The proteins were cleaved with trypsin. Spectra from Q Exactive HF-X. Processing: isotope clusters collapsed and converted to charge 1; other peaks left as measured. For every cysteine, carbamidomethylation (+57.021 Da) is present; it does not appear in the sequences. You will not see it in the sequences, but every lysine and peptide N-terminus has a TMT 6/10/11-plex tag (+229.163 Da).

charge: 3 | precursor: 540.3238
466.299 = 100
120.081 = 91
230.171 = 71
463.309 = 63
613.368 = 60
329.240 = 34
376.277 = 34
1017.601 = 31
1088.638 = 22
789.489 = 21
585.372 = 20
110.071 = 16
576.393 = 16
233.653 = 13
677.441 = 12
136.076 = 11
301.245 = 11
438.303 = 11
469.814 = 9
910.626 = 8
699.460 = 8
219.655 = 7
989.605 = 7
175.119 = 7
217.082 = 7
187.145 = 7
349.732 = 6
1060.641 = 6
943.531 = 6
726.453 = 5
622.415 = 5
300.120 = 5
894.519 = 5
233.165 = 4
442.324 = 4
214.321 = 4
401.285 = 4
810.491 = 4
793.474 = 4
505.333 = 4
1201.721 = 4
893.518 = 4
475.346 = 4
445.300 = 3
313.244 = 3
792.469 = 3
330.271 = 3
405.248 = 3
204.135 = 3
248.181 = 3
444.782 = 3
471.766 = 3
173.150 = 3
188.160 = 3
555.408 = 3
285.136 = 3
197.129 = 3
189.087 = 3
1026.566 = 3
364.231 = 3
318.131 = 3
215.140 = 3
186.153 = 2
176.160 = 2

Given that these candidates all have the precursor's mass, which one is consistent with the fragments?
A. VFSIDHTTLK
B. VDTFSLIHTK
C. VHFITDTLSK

Best fit: C
Count of matched b and y ions: 3 for A, 3 for B and 12 for C.

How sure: 99%
Annotation:
- y1, 376.277
- y2, 463.309
- y3, 576.393
- y4, 677.441
- y5, 792.469
- y6, 893.518
- b1, 329.240
- b2, 466.299
- b2++, 233.653
- b3, 613.368
- b4, 726.453
- b6++, 471.766
- y2-H2O, 445.300
- b5-H2O++, 405.248
- a1, 301.245
- a2, 438.303
- a3, 585.372
- int. IT-CO, 187.145
- int. TD-CO, 189.087
- int. IT-H2O, 197.129
- int. IT, 215.140
- int. TD, 217.082
- int. HF, 285.136
- int. TDT-H2O, 300.120
- int. TDT, 318.131
- H immonium, 110.071
- F immonium, 120.081
- intact tag, 230.171